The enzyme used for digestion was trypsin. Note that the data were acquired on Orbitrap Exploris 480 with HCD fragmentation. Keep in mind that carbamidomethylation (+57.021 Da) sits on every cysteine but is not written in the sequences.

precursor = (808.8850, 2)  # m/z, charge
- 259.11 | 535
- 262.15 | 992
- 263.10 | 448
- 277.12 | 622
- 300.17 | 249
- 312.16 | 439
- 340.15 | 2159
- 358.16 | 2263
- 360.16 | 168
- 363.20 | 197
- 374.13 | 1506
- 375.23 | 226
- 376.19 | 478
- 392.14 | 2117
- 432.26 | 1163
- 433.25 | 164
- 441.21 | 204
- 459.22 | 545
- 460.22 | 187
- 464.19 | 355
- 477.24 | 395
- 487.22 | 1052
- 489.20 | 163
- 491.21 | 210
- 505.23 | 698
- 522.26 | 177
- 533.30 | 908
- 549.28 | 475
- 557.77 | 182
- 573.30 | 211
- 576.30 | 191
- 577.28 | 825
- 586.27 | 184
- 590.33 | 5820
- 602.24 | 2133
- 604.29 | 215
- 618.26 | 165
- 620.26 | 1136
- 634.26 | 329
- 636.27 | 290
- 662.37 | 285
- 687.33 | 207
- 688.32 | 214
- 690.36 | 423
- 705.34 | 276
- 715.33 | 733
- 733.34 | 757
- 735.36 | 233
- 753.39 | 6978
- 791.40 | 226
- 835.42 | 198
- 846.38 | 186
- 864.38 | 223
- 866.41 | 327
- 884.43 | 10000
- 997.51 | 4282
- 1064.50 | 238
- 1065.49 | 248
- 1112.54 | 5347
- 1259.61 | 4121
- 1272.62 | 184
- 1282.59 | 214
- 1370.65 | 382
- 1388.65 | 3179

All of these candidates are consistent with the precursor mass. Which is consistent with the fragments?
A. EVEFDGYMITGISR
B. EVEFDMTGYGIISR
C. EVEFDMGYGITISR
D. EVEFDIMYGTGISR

Result: D, EVEFDIMYGTGISR. Matching the b and y ions to the spectrum gives 11 for A, 9 for B, 9 for C and 16 for D.

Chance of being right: 0.99
Labelled peaks: {"262.15": "y2", "375.23": "y3", "432.26": "y4", "533.30": "y5", "590.33": "y6", "753.39": "y7", "884.43": "y8", "997.51": "y9", "1112.54": "y10", "1259.61": "y11", "1388.65": "y12", "358.16": "b3", "505.23": "b4", "620.26": "b5", "733.34": "b6", "864.38": "b7", "573.30": "y6-NH3", "866.41": "y8-H2O", "340.15": "b3-H2O", "487.22": "b4-H2O", "602.24": "b5-H2O", "715.33": "b6-H2O", "846.38": "b7-H2O", "477.24": "a4", "705.34": "a6", "259.11": "int EF-H2O", "263.10": "int FD", "277.12": "int EF", "360.16": "int DIM", "374.13": "int EFD-H2O", "376.19": "int VEF", "392.14": "int EFD", "491.21": "int VEFD"}